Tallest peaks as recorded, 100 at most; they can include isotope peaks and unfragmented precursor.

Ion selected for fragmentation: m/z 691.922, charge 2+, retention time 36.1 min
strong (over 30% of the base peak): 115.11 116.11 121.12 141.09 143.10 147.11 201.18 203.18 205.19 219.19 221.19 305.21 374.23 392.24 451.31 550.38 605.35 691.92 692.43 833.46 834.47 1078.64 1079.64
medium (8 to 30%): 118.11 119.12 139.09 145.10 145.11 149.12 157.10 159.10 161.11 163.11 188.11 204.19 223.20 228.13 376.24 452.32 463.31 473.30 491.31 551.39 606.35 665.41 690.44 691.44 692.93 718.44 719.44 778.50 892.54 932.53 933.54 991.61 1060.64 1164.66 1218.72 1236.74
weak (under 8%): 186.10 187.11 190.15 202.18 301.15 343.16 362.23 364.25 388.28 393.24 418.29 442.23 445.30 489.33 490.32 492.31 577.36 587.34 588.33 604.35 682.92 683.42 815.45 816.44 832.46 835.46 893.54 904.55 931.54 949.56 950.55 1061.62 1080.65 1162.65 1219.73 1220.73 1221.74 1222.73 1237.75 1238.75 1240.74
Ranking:
- (itraq8)-SVNLDVK(itraq8) - 99%
PTMs: an iTRAQ 8-plex tag on the N-terminus and an iTRAQ 8-plex tag on K7 | Molecular formula: C47[13C]14H107N15[15N]2O18 | Intensity explained: 49% | Backbone bonds with an ion: 6 of 6 | Neutral mass: 1381.829 Da | Termini: one end was not made by the enzyme
Matched peaks:
115.11: tag reporter
116.11: tag reporter
118.11: tag reporter
119.12: tag reporter
121.12: tag reporter
343.16: internal NLD
364.25: a1
392.24: b1
393.24: b1+i
442.23: internal VNLD
451.31: y1
452.32: y1+i
463.31: a2
473.30: b2-18
491.31: b2
492.31: b2+i
550.38: y2
551.39: y2+i
577.36: a3
587.34: b3-18
588.33: b3-17
605.35: b3
606.35: b3+i
665.41: y3
682.92: precursor-18(2+)
683.42: precursor-17(2+)
690.44: a4
691.92: precursor(2+)
692.43: precursor(2+)+i
692.93: precursor(2+)+2i
718.44: b4
719.44: b4+i
778.50: y4
815.45: b5-18
816.44: b5-17
833.46: b5
834.47: b5+i
835.46: b5+2i
892.54: y5
893.54: y5+i
932.53: b6
933.54: b6+i
991.61: y6

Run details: The sample comes from Sus scrofa domesticus. Sample details: run type: fraction series; strain: Duroc x Landrace x Large White crossbred; material: longissimus dorsi skeletal muscle; multiplexed diets: control (1.31% lysine), lysine deficiency (0.83% lysine), lysine rescue, pooled reference; fraction: 12. Digestion: trypsin. Fragmentation: HCD; instrument: Orbitrap Fusion.